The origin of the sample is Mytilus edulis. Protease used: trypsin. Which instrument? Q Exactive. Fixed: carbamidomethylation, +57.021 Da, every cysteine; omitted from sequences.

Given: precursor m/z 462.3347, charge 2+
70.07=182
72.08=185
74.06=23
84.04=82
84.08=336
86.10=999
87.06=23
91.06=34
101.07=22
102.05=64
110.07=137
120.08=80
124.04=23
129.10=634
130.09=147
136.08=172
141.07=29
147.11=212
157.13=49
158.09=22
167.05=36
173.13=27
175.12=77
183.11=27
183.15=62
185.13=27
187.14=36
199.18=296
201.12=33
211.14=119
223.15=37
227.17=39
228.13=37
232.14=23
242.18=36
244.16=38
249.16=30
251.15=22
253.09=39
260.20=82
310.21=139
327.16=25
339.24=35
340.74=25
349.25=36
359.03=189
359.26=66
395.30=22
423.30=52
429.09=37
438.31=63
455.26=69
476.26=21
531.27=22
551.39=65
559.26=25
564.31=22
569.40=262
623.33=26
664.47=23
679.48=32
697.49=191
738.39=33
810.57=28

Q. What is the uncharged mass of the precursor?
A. 922.655 Da, calculated as (m/z − 1.00728) × 2.

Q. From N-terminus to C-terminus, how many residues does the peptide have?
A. Its length is 8 residues.

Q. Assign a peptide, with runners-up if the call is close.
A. LIKPIVLK
Estimated confidence: 0.99

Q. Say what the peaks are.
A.
* 86.10 = immonium L/I
* 129.10 = y1-H2O
* 84.08 = immonium K-NH3
* 199.18 = a2
* 569.40 = y5
* 147.11 = y1
* 697.49 = y6
* 72.08 = immonium V
* 70.07 = immonium P
* 130.09 = y1-NH3
* 310.21 = internal PIV
* 211.14 = internal PI
* 260.20 = y2
* 359.26 = y3
* 438.31 = internal KPIV
* 183.15 = internal PI-CO
* 423.30 = internal PIVL
* 227.17 = b2
* 349.25 = y6^2
* 242.18 = y2-H2O
* 339.24 = internal IKP
* 810.57 = y7
* 340.74 = y6-NH3^2
* 664.47 = b6